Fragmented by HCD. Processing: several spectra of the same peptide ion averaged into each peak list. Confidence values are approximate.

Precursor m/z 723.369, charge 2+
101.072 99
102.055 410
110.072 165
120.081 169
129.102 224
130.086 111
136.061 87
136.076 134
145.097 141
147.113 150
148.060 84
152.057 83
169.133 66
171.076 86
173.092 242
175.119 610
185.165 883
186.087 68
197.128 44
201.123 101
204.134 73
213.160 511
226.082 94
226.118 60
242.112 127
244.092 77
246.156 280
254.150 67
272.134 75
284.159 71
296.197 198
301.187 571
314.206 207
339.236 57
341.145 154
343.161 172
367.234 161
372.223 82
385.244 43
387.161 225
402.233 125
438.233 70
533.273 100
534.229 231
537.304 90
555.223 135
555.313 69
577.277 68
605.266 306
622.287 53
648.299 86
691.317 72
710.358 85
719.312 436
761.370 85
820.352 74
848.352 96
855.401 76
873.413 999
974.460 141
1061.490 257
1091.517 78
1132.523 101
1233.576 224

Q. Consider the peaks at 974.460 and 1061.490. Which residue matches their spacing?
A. The separation is 87.030, consistent with serine (S) at residue mass 87.032.

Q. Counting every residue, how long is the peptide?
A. Length: 15 residues.

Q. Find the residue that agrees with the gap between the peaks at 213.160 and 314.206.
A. The two peaks differ by 101.046; this matches threonine (T), residue mass 101.048.

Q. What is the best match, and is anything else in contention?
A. LVTASTPGADMTPGK (0.99)

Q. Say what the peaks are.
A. y1-H2O (129.102), y1-NH3 (130.086), int TA-CO (145.097), y1 (147.113), int TA (173.092), a2 (185.165), int VT (201.123), y2 (204.134), b2 (213.160), int PGA (226.118), int GAD (244.092), y3-NH3 (284.159), b3-H2O (296.197), y3 (301.187), b3 (314.206), int PGAD (341.145), int STPG (343.161), b4-H2O (367.234), b4 (385.244), y4 (402.233), y5 (533.273), b6-H2O (555.313), y6 (648.299), y9-H2O (855.401), y9 (873.413), y10 (974.460), y11 (1061.490), y12 (1132.523), y13 (1233.576)